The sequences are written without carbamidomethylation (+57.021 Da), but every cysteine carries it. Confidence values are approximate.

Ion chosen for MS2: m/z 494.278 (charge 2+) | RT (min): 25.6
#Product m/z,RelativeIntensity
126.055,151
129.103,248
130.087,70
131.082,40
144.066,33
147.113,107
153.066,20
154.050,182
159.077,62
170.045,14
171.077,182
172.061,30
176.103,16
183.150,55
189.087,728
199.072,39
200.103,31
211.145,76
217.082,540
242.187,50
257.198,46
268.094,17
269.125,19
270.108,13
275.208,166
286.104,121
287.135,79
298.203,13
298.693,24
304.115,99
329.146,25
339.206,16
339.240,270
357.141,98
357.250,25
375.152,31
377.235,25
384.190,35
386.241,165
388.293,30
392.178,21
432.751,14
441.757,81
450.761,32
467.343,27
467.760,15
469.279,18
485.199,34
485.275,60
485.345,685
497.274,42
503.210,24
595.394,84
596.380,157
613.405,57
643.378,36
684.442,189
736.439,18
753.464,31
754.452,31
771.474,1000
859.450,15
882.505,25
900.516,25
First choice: SESAQPLKK (confidence 99%)
Modified residues: none; Formula: C42H74N12O15; Calculated mass: 986.5397 Da; Source protein: Thioredoxin-related transmembrane protein 1 (TMX1, Q9H3N1); Position in protein: 226-234; Taxon: Homo sapiens; Measured neutral mass: 986.541 Da; Order not fixed by the main ion series: none
Ions assigned: {"y7+": 771.474, "a2+": 189.087, "y4+": 485.345, "b2+": 217.082, "internal-PLK": 339.240, "y1-H2O+": 129.103, "y6+": 684.442, "y2+": 275.208, "y7++": 386.241, "y5-NH3+": 596.380, "b3-H2O+": 286.104, "y1+": 147.113, "b3+": 304.115, "b4-H2O+": 357.141, "y8-H2O++": 441.757, "internal-SAQ": 287.135, "internal-PL": 211.145, "y1-NH3+": 130.087, "internal-SA": 159.077, "precursor-H2O++": 485.275, "y5+": 613.405, "internal-PL-CO": 183.150, "internal-LK": 242.187, "y2-H2O+": 257.198, "internal-SA-CO": 131.082, "b2-H2O+": 199.072, "internal-SAQP": 384.190, "b5-H2O+": 485.199, "y8++": 450.761, "internal-AQ": 200.103, "y7-NH3+": 754.452, "b4+": 375.152, "y7-H2O+": 753.464, "y3+": 388.293, "y8+": 900.516, "y8-H2O+": 882.505, "y7-H2O++": 377.235, "y5-NH3++": 298.693, "b5+": 503.210, "internal-SAQ-H2O": 269.125, "internal-QPL": 339.206}

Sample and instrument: Biological source: Homo sapiens. Which fragmentation method? HCD.